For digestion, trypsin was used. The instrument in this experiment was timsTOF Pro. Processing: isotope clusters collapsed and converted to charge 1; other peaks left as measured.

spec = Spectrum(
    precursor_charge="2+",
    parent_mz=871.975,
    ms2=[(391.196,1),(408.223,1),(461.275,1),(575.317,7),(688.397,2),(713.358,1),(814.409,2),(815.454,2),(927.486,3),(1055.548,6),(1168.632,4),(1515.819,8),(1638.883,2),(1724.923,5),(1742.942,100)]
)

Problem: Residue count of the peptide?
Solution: 14 amino acid residues.

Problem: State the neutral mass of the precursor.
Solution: The value is 1741.935 Da, the product of (m/z − 1.00728) and 2.

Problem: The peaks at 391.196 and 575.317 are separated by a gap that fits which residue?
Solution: The spacing of 184.121 matches lysine (K) with propionylation, whose residue mass is 184.121.

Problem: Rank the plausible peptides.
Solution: NLYK[Propionyl]IQLTDHTNVK, probability 90%

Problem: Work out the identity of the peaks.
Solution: [(461.275, "y4"), (713.358, "y6"), (814.409, "y7"), (927.486, "y8"), (1055.548, "y9"), (1168.632, "y10"), (1515.819, "y12"), (391.196, "b3"), (575.317, "b4"), (688.397, "b5"), (1742.942, "parent")]

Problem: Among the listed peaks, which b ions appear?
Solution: b3, b4 and b5.

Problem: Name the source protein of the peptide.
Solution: Dipeptidyl peptidase 4 (Dpp4, P28843), residues 424 to 437.

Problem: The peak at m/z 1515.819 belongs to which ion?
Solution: Assignment for m/z 1515.819: y12, i.e. the last 12 residues (YKIQLTDHTNVK), charge 1+.

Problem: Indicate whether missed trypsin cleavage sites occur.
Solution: No, none.